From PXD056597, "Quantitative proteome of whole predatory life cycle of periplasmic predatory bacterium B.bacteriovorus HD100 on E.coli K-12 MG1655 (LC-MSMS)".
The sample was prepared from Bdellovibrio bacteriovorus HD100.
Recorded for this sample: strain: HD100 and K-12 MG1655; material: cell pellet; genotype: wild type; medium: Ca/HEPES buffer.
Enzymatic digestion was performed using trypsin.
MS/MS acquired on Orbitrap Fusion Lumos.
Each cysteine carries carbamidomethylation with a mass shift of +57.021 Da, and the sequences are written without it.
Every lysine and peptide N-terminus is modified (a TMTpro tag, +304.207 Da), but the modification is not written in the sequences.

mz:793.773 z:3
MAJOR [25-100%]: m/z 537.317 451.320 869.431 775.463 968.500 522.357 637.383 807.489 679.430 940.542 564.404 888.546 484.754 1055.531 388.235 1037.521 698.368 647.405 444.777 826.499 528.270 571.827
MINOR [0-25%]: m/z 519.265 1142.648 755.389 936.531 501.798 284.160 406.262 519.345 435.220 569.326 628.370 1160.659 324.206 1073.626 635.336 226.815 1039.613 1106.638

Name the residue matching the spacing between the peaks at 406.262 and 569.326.
The distance between the peaks is 163.064, which fits the residue mass of tyrosine (Y), 163.063.

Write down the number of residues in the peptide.
Its length is 16 residues.

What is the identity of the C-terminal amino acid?
Lysine, written K.

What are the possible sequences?
* TYEGNVSITAVNFDLK	high

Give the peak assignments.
[(406.262, "b1"), (451.320, "y1"), (564.404, "y2"), (569.326, "b2"), (679.430, "y3"), (698.368, "b3"), (755.389, "b4"), (826.499, "y4"), (869.431, "b5"), (940.542, "y5"), (968.500, "b6"), (1037.521, "b7-H2O"), (1039.613, "y6"), (1055.531, "b7")]
Probable co-eluting peptide: TLQQLNASIAVEGLDAK, 3+, precursor 793.80. Ions: b2 519.345, y2 522.357, y3 637.383, b3 647.405, b4 775.463, y5 807.489, b5 888.546, y6 936.531, b7 1073.626, y8 1106.638, b8 1160.659